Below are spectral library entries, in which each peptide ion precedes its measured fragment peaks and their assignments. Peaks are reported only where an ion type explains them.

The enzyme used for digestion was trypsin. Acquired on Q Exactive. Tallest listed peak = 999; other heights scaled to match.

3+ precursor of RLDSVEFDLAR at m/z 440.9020
> 158.092 53 <y1-NH3>,
> 175.119 999 <y1>,
> 246.154 108 <y2>,
> 359.239 675 <y3>,
> 385.219 257 <b3>,
> 454.240 55 <b4-H2O>,
> 472.250 859 <b4>,
> 474.265 578 <y4>,
> 543.325 225 <a5>,
> 571.319 446 <b5>,
> 621.333 530 <y5>,
> 700.359 314 <b6>,
> 750.379 280 <y6>
Estimated confidence: almost certain

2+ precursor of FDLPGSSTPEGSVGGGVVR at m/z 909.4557
> 175.119 182 <y1>,
> 235.107 160 <a2>,
> 242.113 86 <internal-PGS>,
> 263.103 76 <b2>,
> 544.323 22 <y6>,
> 721.863 406 <y16 2+>,
> 778.406 41 <y17 2+>,
> 787.440 121 <y9>,
> 1013.536 999 <y11>,
> 1114.585 142 <y12>,
> 1201.615 122 <y13>,
> 1345.680 78 <y15>,
> 1442.722 206 <y16>
Estimated confidence: almost certain

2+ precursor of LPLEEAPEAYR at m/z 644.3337
> 136.076 520 <immonium Y>,
> 175.119 501 <y1>,
> 183.149 738 <a2>,
> 211.144 550 <b2>,
> 340.185 156 <internal-PLE>,
> 587.789 245 <y10 2+>,
> 635.313 631 <y5>,
> 706.351 433 <y6>,
> 835.393 695 <y7>,
> 964.437 999 <y8>,
> 1077.519 786 <y9>,
> 1174.575 41 <y10>
Estimated confidence: almost certain